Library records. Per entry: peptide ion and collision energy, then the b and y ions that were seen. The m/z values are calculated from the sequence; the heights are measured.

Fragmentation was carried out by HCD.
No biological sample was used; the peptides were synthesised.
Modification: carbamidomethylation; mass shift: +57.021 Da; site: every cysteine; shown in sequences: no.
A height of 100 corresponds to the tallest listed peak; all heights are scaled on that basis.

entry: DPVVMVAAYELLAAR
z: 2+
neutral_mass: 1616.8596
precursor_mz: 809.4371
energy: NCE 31
ions:
- peak_mz: 175.119
  h: 100
  ann: "y1"
- peak_mz: 213.087
  h: 28
  ann: "b2"
- peak_mz: 246.156
  h: 17
  ann: "y2"
- peak_mz: 312.155
  h: 94
  ann: "b3"
- peak_mz: 411.224
  h: 57
  ann: "b4"
- peak_mz: 430.277
  h: 27
  ann: "y4"
- peak_mz: 542.264
  h: 17
  ann: "b5"
- peak_mz: 835.467
  h: 30
  ann: "y7"
- peak_mz: 906.504
  h: 49
  ann: "y8"
- peak_mz: 977.541
  h: 90
  ann: "y9"
- peak_mz: 1076.610
  h: 48
  ann: "y10"
- peak_mz: 1207.650
  h: 86
  ann: "y11"
- peak_mz: 1306.719
  h: 31
  ann: "y12"

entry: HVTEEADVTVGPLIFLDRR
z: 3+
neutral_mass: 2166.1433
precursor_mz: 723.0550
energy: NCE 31
ions:
- peak_mz: 166.114
  h: 12
  ann: "y2++"
- peak_mz: 175.119
  h: 5
  ann: "y1"
- peak_mz: 237.135
  h: 36
  ann: "b2"
- peak_mz: 280.169
  h: 1
  ann: "y4++"
- peak_mz: 331.220
  h: 8
  ann: "y2"
- peak_mz: 338.182
  h: 2
  ann: "b3"
- peak_mz: 353.703
  h: 1
  ann: "y5++"
- peak_mz: 410.245
  h: 1
  ann: "y6++"
- peak_mz: 446.247
  h: 1
  ann: "y3"
- peak_mz: 467.225
  h: 1
  ann: "b4"
- peak_mz: 491.727
  h: 1
  ann: "b9++"
- peak_mz: 515.314
  h: 2
  ann: "y8++"
- peak_mz: 543.825
  h: 3
  ann: "y9++"
- peak_mz: 569.772
  h: 1
  ann: "b11++"
- peak_mz: 593.359
  h: 2
  ann: "y10++"
- peak_mz: 596.267
  h: 1
  ann: "b5"
- peak_mz: 643.883
  h: 2
  ann: "y11++"
- peak_mz: 667.305
  h: 1
  ann: "b6"
- peak_mz: 693.417
  h: 20
  ann: "y12++"
- peak_mz: 706.399
  h: 1
  ann: "y5"
- peak_mz: 750.930
  h: 5
  ann: "y13++"
- peak_mz: 782.332
  h: 3
  ann: "b7"
- peak_mz: 786.449
  h: 8
  ann: "y14++"
- peak_mz: 850.970
  h: 8
  ann: "y15++"
- peak_mz: 881.400
  h: 2
  ann: "b8"
- peak_mz: 915.491
  h: 11
  ann: "y16++"
- peak_mz: 966.015
  h: 100
  ann: "y17++"
- peak_mz: 982.448
  h: 1
  ann: "b9"
- peak_mz: 997.023
  h: 2
  ann: "b18++"
- peak_mz: 1015.549
  h: 23
  ann: "y18++"
- peak_mz: 1081.516
  h: 1
  ann: "b10"
- peak_mz: 1086.642
  h: 1
  ann: "y9"
- peak_mz: 1138.537
  h: 1
  ann: "b11"
- peak_mz: 1185.710
  h: 1
  ann: "y10"
- peak_mz: 1836.938
  h: 1
  ann: "b17"

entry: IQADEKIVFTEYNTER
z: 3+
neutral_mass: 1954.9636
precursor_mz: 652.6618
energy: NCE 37
ions:
- peak_mz: 175.119
  h: 61
  ann: "y1"
- peak_mz: 242.150
  h: 47
  ann: "b2"
- peak_mz: 405.209
  h: 20
  ann: "y3"
- peak_mz: 519.252
  h: 47
  ann: "y4"
- peak_mz: 682.315
  h: 100
  ann: "y5"
- peak_mz: 685.352
  h: 25
  ann: "b6"
- peak_mz: 700.364
  h: 11
  ann: "y11++"
- peak_mz: 798.436
  h: 33
  ann: "b7"
- peak_mz: 811.358
  h: 60
  ann: "y6"
- peak_mz: 897.504
  h: 19
  ann: "b8"
- peak_mz: 912.406
  h: 69
  ann: "y7"
- peak_mz: 1059.474
  h: 73
  ann: "y8"
- peak_mz: 1158.543
  h: 66
  ann: "y9"
- peak_mz: 1271.627
  h: 25
  ann: "y10"

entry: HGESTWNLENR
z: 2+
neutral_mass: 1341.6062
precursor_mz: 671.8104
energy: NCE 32
ions:
- peak_mz: 175.119
  h: 11
  ann: "y1"
- peak_mz: 195.088
  h: 56
  ann: "b2"
- peak_mz: 289.162
  h: 23
  ann: "y2"
- peak_mz: 324.130
  h: 18
  ann: "b3"
- peak_mz: 411.162
  h: 5
  ann: "b4"
- peak_mz: 418.204
  h: 6
  ann: "y3"
- peak_mz: 512.210
  h: 4
  ann: "b5"
- peak_mz: 531.289
  h: 6
  ann: "y4"
- peak_mz: 645.331
  h: 13
  ann: "y5"
- peak_mz: 698.289
  h: 4
  ann: "b6"
- peak_mz: 812.332
  h: 5
  ann: "b7"
- peak_mz: 831.411
  h: 18
  ann: "y6"
- peak_mz: 925.416
  h: 5
  ann: "b8"
- peak_mz: 932.458
  h: 15
  ann: "y7"
- peak_mz: 1019.490
  h: 38
  ann: "y8"
- peak_mz: 1054.459
  h: 6
  ann: "b9"
- peak_mz: 1148.533
  h: 37
  ann: "y9"
- peak_mz: 1205.555
  h: 100
  ann: "y10"

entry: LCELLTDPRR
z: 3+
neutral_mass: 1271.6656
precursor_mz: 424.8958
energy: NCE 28
ions:
- peak_mz: 175.119
  h: 10
  ann: "y1"
- peak_mz: 214.640
  h: 100
  ann: "y3++"
- peak_mz: 274.122
  h: 11
  ann: "b2"
- peak_mz: 322.677
  h: 1
  ann: "y5++"
- peak_mz: 379.219
  h: 6
  ann: "y6++"
- peak_mz: 403.165
  h: 15
  ann: "b3"
- peak_mz: 428.273
  h: 22
  ann: "y3"
- peak_mz: 435.761
  h: 17
  ann: "y7++"
- peak_mz: 500.283
  h: 61
  ann: "y8++"
- peak_mz: 516.249
  h: 7
  ann: "b4"
- peak_mz: 543.300
  h: 1
  ann: "y4"
- peak_mz: 580.298
  h: 69
  ann: "y9++"
- peak_mz: 629.333
  h: 1
  ann: "b5"
- peak_mz: 644.347
  h: 2
  ann: "y5"
- peak_mz: 757.432
  h: 2
  ann: "y6"
- peak_mz: 845.407
  h: 1
  ann: "b7"
- peak_mz: 870.516
  h: 1
  ann: "y7"

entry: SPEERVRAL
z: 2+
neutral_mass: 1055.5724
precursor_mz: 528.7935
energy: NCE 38
ions:
- peak_mz: 132.102
  h: 15
  ann: "y1"
- peak_mz: 185.092
  h: 38
  ann: "b2"
- peak_mz: 203.139
  h: 14
  ann: "y2"
- peak_mz: 307.708
  h: 40
  ann: "y5++"
- peak_mz: 314.135
  h: 15
  ann: "b3"
- peak_mz: 359.240
  h: 15
  ann: "y3"
- peak_mz: 372.230
  h: 100
  ann: "y6++"
- peak_mz: 427.728
  h: 57
  ann: "b7++"
- peak_mz: 443.177
  h: 8
  ann: "b4"
- peak_mz: 458.309
  h: 32
  ann: "y4"
- peak_mz: 463.246
  h: 17
  ann: "b8++"
- peak_mz: 485.277
  h: 35
  ann: "y8++"
- peak_mz: 599.278
  h: 13
  ann: "b5"
- peak_mz: 854.448
  h: 2
  ann: "b7"
- peak_mz: 872.495
  h: 5
  ann: "y7"
- peak_mz: 969.548
  h: 2
  ann: "y8"

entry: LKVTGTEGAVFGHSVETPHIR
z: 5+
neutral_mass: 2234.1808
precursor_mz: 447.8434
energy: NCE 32
ions:
- peak_mz: 175.119
  h: 39
  ann: "y1"
- peak_mz: 213.135
  h: 9
  ann: "y3++"
- peak_mz: 242.186
  h: 18
  ann: "b2"
- peak_mz: 261.661
  h: 52
  ann: "y4++"
- peak_mz: 288.203
  h: 32
  ann: "y2"
- peak_mz: 300.689
  h: 3
  ann: "b6++"
- peak_mz: 312.185
  h: 14
  ann: "y5++"
- peak_mz: 341.255
  h: 6
  ann: "b3"
- peak_mz: 359.193
  h: 35
  ann: "y9+++"
- peak_mz: 365.211
  h: 4
  ann: "b7++"
- peak_mz: 378.200
  h: 25
  ann: "y10+++"
- peak_mz: 425.262
  h: 29
  ann: "y3"
- peak_mz: 427.223
  h: 100
  ann: "y11+++"
- peak_mz: 460.246
  h: 36
  ann: "y12+++"
- peak_mz: 469.756
  h: 13
  ann: "y8++"
- peak_mz: 483.925
  h: 10
  ann: "y13+++"
- peak_mz: 499.324
  h: 14
  ann: "b5"
- peak_mz: 502.932
  h: 16
  ann: "y14+++"
- peak_mz: 522.315
  h: 93
  ann: "y4"
- peak_mz: 538.282
  h: 42
  ann: "b16+++"
- peak_mz: 538.286
  h: 42
  ann: "y9++"
- peak_mz: 566.797
  h: 37
  ann: "y10++"
- peak_mz: 600.372
  h: 20
  ann: "b6"
- peak_mz: 623.362
  h: 27
  ann: "y5"
- peak_mz: 640.331
  h: 71
  ann: "y11++"
- peak_mz: 649.349
  h: 4
  ann: "b13++"
- peak_mz: 689.865
  h: 29
  ann: "y12++"
- peak_mz: 725.383
  h: 10
  ann: "y13++"
- peak_mz: 729.414
  h: 5
  ann: "b7"
- peak_mz: 752.405
  h: 41
  ann: "y6"
- peak_mz: 753.894
  h: 11
  ann: "y14++"
- peak_mz: 786.436
  h: 10
  ann: "b8"
- peak_mz: 851.473
  h: 21
  ann: "y7"
- peak_mz: 938.505
  h: 42
  ann: "y8"

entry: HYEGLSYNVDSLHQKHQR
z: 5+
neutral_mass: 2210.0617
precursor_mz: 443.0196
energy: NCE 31
ions:
- peak_mz: 175.119
  h: 20
  ann: "y1"
- peak_mz: 220.622
  h: 7
  ann: "y3++"
- peak_mz: 278.488
  h: 3
  ann: "y6+++"
- peak_mz: 301.130
  h: 70
  ann: "b2"
- peak_mz: 303.178
  h: 25
  ann: "y2"
- peak_mz: 344.158
  h: 6
  ann: "b6++"
- peak_mz: 345.193
  h: 7
  ann: "y8+++"
- peak_mz: 348.699
  h: 2
  ann: "y5++"
- peak_mz: 383.535
  h: 8
  ann: "y9+++"
- peak_mz: 416.558
  h: 2
  ann: "y10+++"
- peak_mz: 417.228
  h: 55
  ann: "y6++"
- peak_mz: 430.172
  h: 11
  ann: "b3"
- peak_mz: 440.236
  h: 45
  ann: "y3"
- peak_mz: 473.770
  h: 11
  ann: "y7++"
- peak_mz: 487.194
  h: 89
  ann: "b4"
- peak_mz: 517.286
  h: 45
  ann: "y8++"
- peak_mz: 568.331
  h: 36
  ann: "y4"
- peak_mz: 574.800
  h: 100
  ann: "y9++"
- peak_mz: 600.278
  h: 43
  ann: "b5"
- peak_mz: 624.334
  h: 42
  ann: "y10++"
- peak_mz: 681.355
  h: 53
  ann: "y11++"
- peak_mz: 687.310
  h: 18
  ann: "b6"
- peak_mz: 696.390
  h: 44
  ann: "y5"
- peak_mz: 833.449
  h: 27
  ann: "y6"
- peak_mz: 1033.565
  h: 3
  ann: "y8"
- peak_mz: 1148.592
  h: 6
  ann: "y9"

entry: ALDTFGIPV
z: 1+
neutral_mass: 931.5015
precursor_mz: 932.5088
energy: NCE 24
ions:
- peak_mz: 185.128
  h: 1
  ann: "b2"
- peak_mz: 215.139
  h: 5
  ann: "y2"
- peak_mz: 300.155
  h: 1
  ann: "b3"
- peak_mz: 328.223
  h: 1
  ann: "y3"
- peak_mz: 385.245
  h: 1
  ann: "y4"
- peak_mz: 401.203
  h: 3
  ann: "b4"
- peak_mz: 532.313
  h: 1
  ann: "y5"
- peak_mz: 548.271
  h: 4
  ann: "b5"
- peak_mz: 605.293
  h: 40
  ann: "b6"
- peak_mz: 633.361
  h: 1
  ann: "y6"
- peak_mz: 718.377
  h: 100
  ann: "b7"

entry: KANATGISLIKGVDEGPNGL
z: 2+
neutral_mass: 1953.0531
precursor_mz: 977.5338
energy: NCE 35
ions:
- peak_mz: 200.139
  h: 15
  ann: "b2"
- peak_mz: 303.166
  h: 12
  ann: "y3"
- peak_mz: 314.182
  h: 18
  ann: "b3"
- peak_mz: 385.219
  h: 33
  ann: "b4"
- peak_mz: 400.219
  h: 100
  ann: "y4"
- peak_mz: 457.241
  h: 70
  ann: "y5"
- peak_mz: 486.267
  h: 21
  ann: "b5"
- peak_mz: 493.251
  h: 9
  ann: "y10++"
- peak_mz: 543.289
  h: 22
  ann: "b6"
- peak_mz: 586.283
  h: 27
  ann: "y6"
- peak_mz: 627.382
  h: 9
  ann: "b13++"
- peak_mz: 656.373
  h: 54
  ann: "b7"
- peak_mz: 701.310
  h: 7
  ann: "y7"
- peak_mz: 743.405
  h: 25
  ann: "b8"
- peak_mz: 856.489
  h: 53
  ann: "b9"
- peak_mz: 911.987
  h: 8
  ann: "b19++"
- peak_mz: 969.573
  h: 53
  ann: "b10"
- peak_mz: 985.495
  h: 60
  ann: "y10"
- peak_mz: 1097.668
  h: 9
  ann: "b11"
- peak_mz: 1098.579
  h: 16
  ann: "y11"
- peak_mz: 1154.689
  h: 9
  ann: "b12"
- peak_mz: 1253.758
  h: 15
  ann: "b13"
- peak_mz: 1298.695
  h: 17
  ann: "y13"

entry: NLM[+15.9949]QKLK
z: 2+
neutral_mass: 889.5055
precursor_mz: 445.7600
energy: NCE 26
ions:
- peak_mz: 147.113
  h: 36
  ann: "y1"
- peak_mz: 228.134
  h: 27
  ann: "b2"
- peak_mz: 260.197
  h: 17
  ann: "y2"
- peak_mz: 332.197
  h: 9
  ann: "y5++"
- peak_mz: 375.170
  h: 9
  ann: "b3"
- peak_mz: 388.292
  h: 7
  ann: "y3"
- peak_mz: 388.739
  h: 50
  ann: "y6++"
- peak_mz: 503.228
  h: 3
  ann: "b4"
- peak_mz: 516.350
  h: 17
  ann: "y4"
- peak_mz: 631.323
  h: 6
  ann: "b5"
- peak_mz: 663.386
  h: 100
  ann: "y5"
- peak_mz: 744.407
  h: 21
  ann: "b6"
- peak_mz: 776.470
  h: 9
  ann: "y6"

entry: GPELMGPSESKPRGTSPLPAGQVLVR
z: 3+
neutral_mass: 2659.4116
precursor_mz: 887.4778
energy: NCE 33
ions:
- peak_mz: 155.081
  h: 21
  ann: "b2"
- peak_mz: 175.119
  h: 9
  ann: "y1"
- peak_mz: 274.187
  h: 1
  ann: "y2"
- peak_mz: 284.124
  h: 61
  ann: "b3"
- peak_mz: 387.271
  h: 1
  ann: "y3"
- peak_mz: 397.208
  h: 19
  ann: "b4"
- peak_mz: 420.259
  h: 5
  ann: "y8++"
- peak_mz: 486.340
  h: 1
  ann: "y4"
- peak_mz: 528.249
  h: 5
  ann: "b5"
- peak_mz: 585.270
  h: 3
  ann: "b6"
- peak_mz: 614.398
  h: 1
  ann: "y5"
- peak_mz: 671.420
  h: 3
  ann: "y6"
- peak_mz: 742.457
  h: 2
  ann: "y7"
- peak_mz: 774.454
  h: 10
  ann: "y15++"
- peak_mz: 838.502
  h: 4
  ann: "y16++"
- peak_mz: 839.510
  h: 15
  ann: "y8"
- peak_mz: 882.018
  h: 12
  ann: "y17++"
- peak_mz: 911.462
  h: 1
  ann: "b18++"
- peak_mz: 946.539
  h: 4
  ann: "y18++"
- peak_mz: 952.594
  h: 1
  ann: "y9"
- peak_mz: 990.055
  h: 4
  ann: "y19++"
- peak_mz: 1038.582
  h: 46
  ann: "y20++"
- peak_mz: 1049.647
  h: 4
  ann: "y10"
- peak_mz: 1067.092
  h: 100
  ann: "y21++"
- peak_mz: 1088.047
  h: 1
  ann: "b22++"
- peak_mz: 1132.613
  h: 53
  ann: "y22++"
- peak_mz: 1136.679
  h: 1
  ann: "y11"
- peak_mz: 1189.155
  h: 12
  ann: "y23++"
- peak_mz: 1253.676
  h: 7
  ann: "y24++"

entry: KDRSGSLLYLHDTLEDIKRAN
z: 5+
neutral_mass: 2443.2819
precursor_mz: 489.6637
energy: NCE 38
ions:
- peak_mz: 133.061
  h: 23
  ann: "y1"
- peak_mz: 204.098
  h: 3
  ann: "y2"
- peak_mz: 244.651
  h: 5
  ann: "y4++"
- peak_mz: 301.193
  h: 51
  ann: "y5++"
- peak_mz: 358.706
  h: 18
  ann: "y6++"
- peak_mz: 360.199
  h: 33
  ann: "y3"
- peak_mz: 372.704
  h: 9
  ann: "b7++"
- peak_mz: 424.235
  h: 5
  ann: "b11+++"
- peak_mz: 429.246
  h: 10
  ann: "b8++"
- peak_mz: 437.893
  h: 8
  ann: "y11+++"
- peak_mz: 462.577
  h: 9
  ann: "b12+++"
- peak_mz: 479.769
  h: 4
  ann: "y8++"
- peak_mz: 488.294
  h: 100
  ann: "y4"
- peak_mz: 496.260
  h: 5
  ann: "b13+++"
- peak_mz: 510.777
  h: 6
  ann: "b9++"
- peak_mz: 530.293
  h: 4
  ann: "y9++"
- peak_mz: 567.319
  h: 7
  ann: "b10++"
- peak_mz: 587.807
  h: 9
  ann: "y10++"
- peak_mz: 601.378
  h: 18
  ann: "y5"
- peak_mz: 635.849
  h: 6
  ann: "b11++"
- peak_mz: 656.336
  h: 17
  ann: "y11++"
- peak_mz: 682.360
  h: 4
  ann: "y18+++"
- peak_mz: 693.362
  h: 8
  ann: "b12++"
- peak_mz: 712.878
  h: 4
  ann: "y12++"
- peak_mz: 716.405
  h: 30
  ann: "y6"
- peak_mz: 744.400
  h: 15
  ann: "b7"
- peak_mz: 794.410
  h: 5
  ann: "y13++"
- peak_mz: 845.448
  h: 15
  ann: "y7"
- peak_mz: 857.484
  h: 4
  ann: "b8"
- peak_mz: 958.532
  h: 6
  ann: "y8"
- peak_mz: 1020.547
  h: 8
  ann: "b9"
- peak_mz: 1059.579
  h: 5
  ann: "y9"
- peak_mz: 1133.631
  h: 4
  ann: "b10"
- peak_mz: 1174.606
  h: 9
  ann: "y10"